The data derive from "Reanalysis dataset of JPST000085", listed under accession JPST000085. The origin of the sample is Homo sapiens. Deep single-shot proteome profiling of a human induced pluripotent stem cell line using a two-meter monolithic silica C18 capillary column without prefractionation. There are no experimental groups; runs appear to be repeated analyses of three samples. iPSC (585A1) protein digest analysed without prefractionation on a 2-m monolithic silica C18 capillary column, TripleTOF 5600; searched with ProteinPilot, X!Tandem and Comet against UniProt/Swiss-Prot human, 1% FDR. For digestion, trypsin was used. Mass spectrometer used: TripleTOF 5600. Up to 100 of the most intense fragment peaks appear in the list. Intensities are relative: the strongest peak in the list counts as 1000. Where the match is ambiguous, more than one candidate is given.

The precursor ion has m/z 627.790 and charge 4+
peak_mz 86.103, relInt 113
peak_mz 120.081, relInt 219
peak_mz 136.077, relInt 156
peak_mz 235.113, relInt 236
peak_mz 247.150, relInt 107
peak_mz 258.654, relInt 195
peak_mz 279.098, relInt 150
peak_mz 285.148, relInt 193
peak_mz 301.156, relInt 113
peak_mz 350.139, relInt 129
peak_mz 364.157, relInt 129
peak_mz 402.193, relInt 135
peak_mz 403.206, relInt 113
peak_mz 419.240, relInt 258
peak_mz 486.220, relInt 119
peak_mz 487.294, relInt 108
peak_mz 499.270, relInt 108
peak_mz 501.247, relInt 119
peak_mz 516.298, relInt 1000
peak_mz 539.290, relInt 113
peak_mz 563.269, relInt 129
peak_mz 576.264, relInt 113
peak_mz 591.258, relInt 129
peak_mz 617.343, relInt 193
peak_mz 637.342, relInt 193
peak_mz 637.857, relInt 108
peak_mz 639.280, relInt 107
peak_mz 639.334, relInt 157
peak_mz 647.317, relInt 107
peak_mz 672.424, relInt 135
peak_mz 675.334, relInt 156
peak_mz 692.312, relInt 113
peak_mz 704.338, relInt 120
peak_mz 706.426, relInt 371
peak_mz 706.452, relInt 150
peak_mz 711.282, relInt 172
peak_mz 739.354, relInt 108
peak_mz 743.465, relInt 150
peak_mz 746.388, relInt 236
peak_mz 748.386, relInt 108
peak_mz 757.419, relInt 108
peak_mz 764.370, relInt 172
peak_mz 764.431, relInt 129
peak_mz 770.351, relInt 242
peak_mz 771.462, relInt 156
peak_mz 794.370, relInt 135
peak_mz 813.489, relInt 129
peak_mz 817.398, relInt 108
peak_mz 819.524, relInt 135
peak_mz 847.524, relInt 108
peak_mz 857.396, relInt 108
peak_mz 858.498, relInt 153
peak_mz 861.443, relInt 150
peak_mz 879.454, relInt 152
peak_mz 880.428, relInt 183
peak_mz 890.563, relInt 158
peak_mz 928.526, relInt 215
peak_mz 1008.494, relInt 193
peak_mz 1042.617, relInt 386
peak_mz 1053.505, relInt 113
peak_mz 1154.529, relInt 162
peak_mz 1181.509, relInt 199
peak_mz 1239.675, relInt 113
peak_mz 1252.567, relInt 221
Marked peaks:
419.240  y3 +PFR
516.298  y4 +P
258.654  y4^2
617.343  y5 +T
1154.529  y20^2
501.247  b4
770.351  b7 +PDG
1181.509  b11
591.258  b11^2
1252.567  b12 +A
499.270  y4-NH3
746.388  y6-H2O
861.443  y7-H2O
350.139  int. AYD
120.081  immonium F
136.077  immonium Y
Leading candidate: VTYHPDGPEGQAYDVDFTPPFR, probability 90%
Cleavages seen: 8 of 21
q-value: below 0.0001
Order taken from the database: V1-T2, Y3-H4, P5-G7, P8-Q11, Y13-F17, P20-R22